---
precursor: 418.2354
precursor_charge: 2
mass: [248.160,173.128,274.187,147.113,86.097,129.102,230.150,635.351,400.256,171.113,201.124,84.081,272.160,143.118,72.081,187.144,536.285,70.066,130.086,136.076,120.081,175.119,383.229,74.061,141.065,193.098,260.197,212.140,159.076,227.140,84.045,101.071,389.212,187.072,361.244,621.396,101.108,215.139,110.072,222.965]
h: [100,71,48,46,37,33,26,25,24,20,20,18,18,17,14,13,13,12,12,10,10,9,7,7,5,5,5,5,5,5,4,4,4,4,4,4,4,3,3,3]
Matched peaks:
  175.119 y1 +R
  274.187 y2 +V
  389.212 y3 +D
  536.285 y4 +F
  635.351 y5 +V
  201.124 b2 +SI
  173.128 a2
  72.081 immonium V
  86.097 immonium L/I
  120.081 immonium F
Shortlist:
  SIVFDVR (confidence 99%)
Modifications: none
Molecular formula: C38H62N10O11
Calculated mass: 834.4600 Da
Error: -4.4 ppm
Share of listed intensity explained: 37%
Protein's organism: Verticillium dahliae
Observed mass: 834.456 Da
Order not fixed by the main ion series: S1-I2

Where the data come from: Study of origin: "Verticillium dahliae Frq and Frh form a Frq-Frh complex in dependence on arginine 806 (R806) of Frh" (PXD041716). Organism(s): Verticillium dahliae JR2. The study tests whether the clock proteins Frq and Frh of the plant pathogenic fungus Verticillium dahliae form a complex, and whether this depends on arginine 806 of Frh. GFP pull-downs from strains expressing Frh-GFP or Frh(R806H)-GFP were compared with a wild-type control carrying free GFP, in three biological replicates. Sample details: strain: JR2; material: mycelium; medium: simulated xylem medium; time: 2 days; extract: GFP pull-down eluate. Digestion: trypsin. Measurements were performed with Q Exactive HF as the instrument. Peaks come from MaxQuant's processed lists, in which most multiply charged fragments are given as 1+.